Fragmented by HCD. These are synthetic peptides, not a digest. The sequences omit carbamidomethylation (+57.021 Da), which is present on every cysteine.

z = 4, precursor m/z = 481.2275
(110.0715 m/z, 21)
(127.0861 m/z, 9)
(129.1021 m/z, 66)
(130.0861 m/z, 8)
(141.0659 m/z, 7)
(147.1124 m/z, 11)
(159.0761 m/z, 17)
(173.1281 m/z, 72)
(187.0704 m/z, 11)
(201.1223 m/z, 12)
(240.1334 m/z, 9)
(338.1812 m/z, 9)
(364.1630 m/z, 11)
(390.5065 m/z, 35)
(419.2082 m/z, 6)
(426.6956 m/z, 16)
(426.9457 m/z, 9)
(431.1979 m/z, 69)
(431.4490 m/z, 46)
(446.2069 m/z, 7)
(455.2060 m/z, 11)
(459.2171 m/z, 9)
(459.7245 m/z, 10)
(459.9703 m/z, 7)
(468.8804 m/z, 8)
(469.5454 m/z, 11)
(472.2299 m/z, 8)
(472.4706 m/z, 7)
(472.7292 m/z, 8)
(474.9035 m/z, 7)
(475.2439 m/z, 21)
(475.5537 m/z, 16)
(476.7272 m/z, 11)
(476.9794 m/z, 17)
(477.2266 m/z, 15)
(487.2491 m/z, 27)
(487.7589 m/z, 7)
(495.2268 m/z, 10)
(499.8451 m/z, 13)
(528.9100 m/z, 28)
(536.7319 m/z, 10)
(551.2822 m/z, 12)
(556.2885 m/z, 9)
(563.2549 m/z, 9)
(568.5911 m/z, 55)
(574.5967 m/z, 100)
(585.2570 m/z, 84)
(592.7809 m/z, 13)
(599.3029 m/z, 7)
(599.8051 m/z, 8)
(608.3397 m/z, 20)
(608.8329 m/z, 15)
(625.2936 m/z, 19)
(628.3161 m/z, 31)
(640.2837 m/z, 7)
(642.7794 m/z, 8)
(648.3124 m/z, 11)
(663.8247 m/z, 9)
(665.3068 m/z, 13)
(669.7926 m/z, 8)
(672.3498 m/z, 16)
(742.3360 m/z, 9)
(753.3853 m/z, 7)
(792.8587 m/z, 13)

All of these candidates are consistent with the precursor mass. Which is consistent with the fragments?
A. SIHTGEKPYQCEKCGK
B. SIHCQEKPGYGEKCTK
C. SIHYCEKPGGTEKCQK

The answer is A, SIHTGEKPYQCEKCGK. The counts of b and y ions that match are 14 for A, 6 for B and 6 for C.

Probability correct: 99%
Explained peaks: 110.0715 immonium H | 129.1021 y1-H2O | 130.0861 y1-NH3 | 141.0659 TG-H2O internal | 147.1124 y1 | 159.0761 TG internal | 173.1281 a2 | 187.0704 GE internal | 201.1223 b2 | 338.1812 b3 | 364.1630 y3 | 390.5065 y9^3 | 431.1979 y14^4 | 431.4490 y14^4 13C | 476.7272 prec-H2O^4 | 476.9794 prec-H2O^4 13C | 477.2266 prec-H2O^4 13C2 | 495.2268 y12^3 | 528.9100 y13^3 | 536.7319 y8^2 | 574.5967 y14^3 | 585.2570 y9^2 | 625.2936 b6 | 642.7794 b11-NH3^2 | 742.3360 y12^2 | 753.3853 b7 | 792.8587 y13^2